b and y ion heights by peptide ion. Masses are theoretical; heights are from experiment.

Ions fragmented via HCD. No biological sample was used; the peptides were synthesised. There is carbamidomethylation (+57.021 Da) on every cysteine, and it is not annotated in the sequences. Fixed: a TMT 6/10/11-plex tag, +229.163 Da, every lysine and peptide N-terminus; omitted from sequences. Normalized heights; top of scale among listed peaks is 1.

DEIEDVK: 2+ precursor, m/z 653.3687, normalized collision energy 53
345.197=1.000[b1]  376.276=0.230[y1]  474.240=0.620[b2]  475.344=0.140[y2]
587.324=0.080[b3]  590.371=0.020[y3]  716.366=0.070[b4]  719.414=0.010[y4]
831.393=0.110[b5]

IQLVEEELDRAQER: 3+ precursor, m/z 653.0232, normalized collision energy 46
175.119=0.750[y1]  304.162=0.070[y2]  330.183=0.270[y5^2+]  343.254=0.440[b1]
432.220=0.080[y3]  444.238=0.090[y7^2+]  471.313=1.000[b2]  503.257=0.340[y4]
508.760=0.050[y8^2+]  573.281=0.070[y9^2+]  584.397=0.540[b3]  659.358=0.050[y5]
683.465=0.220[b4]  687.336=0.030[y11^2+]  807.908=0.040[y13^2+]  812.508=0.180[b5]
827.454=0.040[b12^2+]  941.551=0.060[b6]

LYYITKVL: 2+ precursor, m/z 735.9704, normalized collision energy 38
231.170=0.330[y2]  343.254=1.000[b1]  506.318=0.550[b2]  588.428=0.170[y3]
620.889=0.170[b6^2+]  669.381=0.410[b3]  689.476=0.360[y4]  782.465=0.250[b4]
802.560=0.170[y5]  883.513=0.100[b5]  965.623=0.130[y6]  1128.687=0.100[y7]

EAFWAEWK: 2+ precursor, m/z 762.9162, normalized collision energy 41
359.213=0.980[b1]  376.276=0.580[y1]  430.250=1.000[b2]  562.355=0.590[y2]
577.318=0.910[b3]  691.398=0.280[y3]  762.435=0.340[y4]  763.398=0.610[b4]
834.435=0.330[b5]  948.514=0.150[y5]  963.477=0.250[b6]  1095.583=0.050[y6]
1166.620=0.050[y7]

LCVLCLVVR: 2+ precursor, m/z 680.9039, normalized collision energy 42
175.119=1.000[y1]  274.187=0.160[y2]  343.254=0.390[b1]  373.256=0.090[y3]
486.340=0.080[y4]  503.285=0.570[b2]  602.353=0.710[b3]  646.370=0.080[y5]
715.437=0.680[b4]  759.455=0.170[y6]  858.523=0.120[y7]  875.468=0.720[b5]
988.552=0.350[b6]  1018.554=0.360[y8]  1087.620=0.100[b7]

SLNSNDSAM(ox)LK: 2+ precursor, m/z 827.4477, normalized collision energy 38
317.202=0.930[b1]  376.276=1.000[y1]  430.286=0.510[b2]  489.360=0.470[y2]
544.329=0.500[b3]  631.361=0.230[b4]  636.395=0.060[y3]  707.432=0.040[y4]
745.404=0.210[b5]  794.464=0.140[y5]  860.431=0.910[b6]  947.463=0.250[b7]
1018.500=0.320[b8]  1110.566=0.030[y8]  1165.536=0.040[b9]  1224.609=0.050[y9]
1278.620=0.030[b10]

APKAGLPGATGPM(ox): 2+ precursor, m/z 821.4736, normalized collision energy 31
166.053=0.090[y1]  263.106=1.000[y2]  301.207=0.390[b1]  320.127=0.660[y3]
421.175=0.300[y4]  492.212=0.020[y5]  498.834=0.420[b6^2+]  547.360=0.050[b7^2+]
549.234=0.020[y6]  575.871=0.170[b8^2+]  611.390=0.460[b9^2+]  646.286=0.500[y7]
661.913=0.710[b10^2+]  671.374=0.040[y12^2+]  690.424=0.760[b11^2+]  738.951=0.100[b12^2+]
755.518=0.080[b3]  759.371=0.020[y8]  816.392=0.010[y9]  826.555=0.100[b4]
883.577=0.130[b5]  996.661=0.580[b6]  1150.735=0.050[b8]  1221.772=0.140[b9]
1322.820=0.100[b10]  1341.740=0.040[y12]  1379.841=0.090[b11]

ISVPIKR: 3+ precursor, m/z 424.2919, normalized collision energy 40
175.119=0.890[y1]  266.692=0.020[y2^2+]  343.254=0.430[b1]  371.760=0.230[y4^2+]
421.295=0.060[y5^2+]  430.286=1.000[b2]  464.811=0.160[y6^2+]  529.355=0.770[b3]
532.377=0.030[y2]  548.878=0.110[b6^2+]  626.407=0.050[b4]  645.461=0.030[y3]
739.492=0.070[b5]  742.514=0.350[y4]  841.582=0.040[y5]  928.614=0.190[y6]